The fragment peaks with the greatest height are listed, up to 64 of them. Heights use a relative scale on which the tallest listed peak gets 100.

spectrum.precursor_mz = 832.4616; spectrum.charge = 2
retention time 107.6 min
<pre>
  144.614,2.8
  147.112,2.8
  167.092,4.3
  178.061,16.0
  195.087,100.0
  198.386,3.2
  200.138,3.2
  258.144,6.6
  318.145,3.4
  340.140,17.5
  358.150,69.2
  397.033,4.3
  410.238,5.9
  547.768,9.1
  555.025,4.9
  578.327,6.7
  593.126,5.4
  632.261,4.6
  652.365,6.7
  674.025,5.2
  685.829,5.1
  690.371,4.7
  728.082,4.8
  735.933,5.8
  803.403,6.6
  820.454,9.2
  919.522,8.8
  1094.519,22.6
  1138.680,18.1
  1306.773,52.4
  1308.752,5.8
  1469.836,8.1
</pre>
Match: GHYPAPLQALEVIQK, 90%
Elemental formula: C77H122N20O21
Error: -0.4 ppm
Share of listed intensity explained: 69%
Bond coverage: 4 of 14
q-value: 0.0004
Source protein: enoyl-CoA hydratase (B9G79_09875, A0A1Z3N8R3)
Position in protein: 248-262
Protein's organism: Bdellovibrio bacteriovorus
Precursor neutral mass: 1662.909 Da
Order taken from the database: G1-H2, P4-A5, P6-Q14
Assigned peaks:
147.112,y1
1138.680,y10
1306.773,y12
1469.836,y13
195.087,b2
358.150,b3
258.144,y2-NH3
340.140,b3-H2O
167.092,a2
410.238,internal APLQ
578.327,internal PAPLQA
652.365,internal PLQALE

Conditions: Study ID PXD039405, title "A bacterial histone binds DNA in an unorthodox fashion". Experimental condition: organism: Bdellovibrio bacteriovorus; material: cells; extract: whole cell extract; method: Q Exactive, HCD, 120 min gradient. The sample was digested using trypsin. Fragmentation | HCD.